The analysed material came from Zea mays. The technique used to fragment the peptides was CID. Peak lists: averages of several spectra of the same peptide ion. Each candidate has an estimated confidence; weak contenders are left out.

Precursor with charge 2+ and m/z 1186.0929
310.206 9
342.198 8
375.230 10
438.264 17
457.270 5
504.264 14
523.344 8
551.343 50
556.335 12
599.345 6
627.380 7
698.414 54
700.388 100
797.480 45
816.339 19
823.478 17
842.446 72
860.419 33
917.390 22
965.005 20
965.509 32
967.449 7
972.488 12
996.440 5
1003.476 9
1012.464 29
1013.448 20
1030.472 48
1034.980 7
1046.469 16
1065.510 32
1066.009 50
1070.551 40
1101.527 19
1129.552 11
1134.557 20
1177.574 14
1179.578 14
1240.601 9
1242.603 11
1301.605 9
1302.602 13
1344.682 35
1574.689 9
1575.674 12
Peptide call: VAAPVLFVC[+57.0215]GDGDPLC[+57.0215]PVETVR
Certainty: 0.99
Chemical formula: C104H167N27O32S2 | Calculated monoisotopic mass: 2370.1712 Da | Stretches of unproven order: V1-A3, P4-V5, C9-D11, G12-D13, P14-L15, P17-V18, T20-R22
Peaks accounted for: [(375.230, "y(3) +TVR"), (504.264, "y(4) +E"), (700.388, "y(6) +PV"), (860.419, "y(7) +C[+57.0215]"), (1070.551, "y(9) +PL"), (1242.603, "y(11) +GD"), (1574.689, "y(14) +C[+57.0215]GD"), (967.449, "y(17)++ +LFV"), (1065.510, "y(19)++ +PV"), (438.264, "b(5)"), (551.343, "b(6) +L"), (698.414, "b(7) +F"), (797.480, "b(8) +V"), (1129.552, "b(11) +C[+57.0215]GD"), (1301.605, "b(13) +GD"), (1177.574, "precursor-NH3++"), (310.206, "internal PVL"), (457.270, "internal PVLF"), (556.335, "internal PVLFV"), (1066.009, "y(19)++ 13C"), (1302.602, "b(13) 13C"), (1575.674, "y(14) 13C")]